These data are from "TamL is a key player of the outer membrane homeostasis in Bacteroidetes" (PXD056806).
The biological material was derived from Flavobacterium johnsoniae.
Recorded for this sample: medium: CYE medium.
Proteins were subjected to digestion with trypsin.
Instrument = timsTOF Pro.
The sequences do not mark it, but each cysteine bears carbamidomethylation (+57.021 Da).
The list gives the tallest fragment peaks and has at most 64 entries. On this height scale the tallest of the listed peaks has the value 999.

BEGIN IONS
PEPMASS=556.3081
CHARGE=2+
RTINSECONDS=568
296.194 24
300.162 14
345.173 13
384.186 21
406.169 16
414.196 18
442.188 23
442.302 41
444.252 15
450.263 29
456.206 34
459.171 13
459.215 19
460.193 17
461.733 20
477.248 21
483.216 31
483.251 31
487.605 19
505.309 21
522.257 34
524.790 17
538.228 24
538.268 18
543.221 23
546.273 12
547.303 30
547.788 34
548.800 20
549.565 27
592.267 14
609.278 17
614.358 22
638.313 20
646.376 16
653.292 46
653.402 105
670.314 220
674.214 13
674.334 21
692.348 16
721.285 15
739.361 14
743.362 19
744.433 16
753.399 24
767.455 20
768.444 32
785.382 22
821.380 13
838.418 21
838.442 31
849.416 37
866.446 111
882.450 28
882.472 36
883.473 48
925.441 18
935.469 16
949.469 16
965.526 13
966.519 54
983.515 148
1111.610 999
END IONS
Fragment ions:
- 1111.610: precursor+
- 670.314: b6+
- 983.515: y9+
- 866.446: b8+
- 653.402: y6+
- 653.292: b6-NH3+
- 442.302: y4+
- 849.416: b8-NH3+
- 882.472: y8+
- 547.788: precursor-NH3++
- 483.251: b9++
- 838.442: a8+
- 547.303: precursor-H2O++
- 296.194: PVV internal
- 442.188: b4-NH3+
- 384.186: b7++
- 767.455: y7+
- 459.215: b4+
- 538.268: b5-H2O+
- 345.173: b3+
Assignment: KTDNPNPVVK
Assignment confidence: secure
PTMs: none
Formula: C48H82N14O16
Calculated mass: 1110.6033 Da
Error: -1.5 ppm
Share of listed intensity explained: 68%
Bonds covered: 8 of 9
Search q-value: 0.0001
Measured neutral mass: 1110.602 Da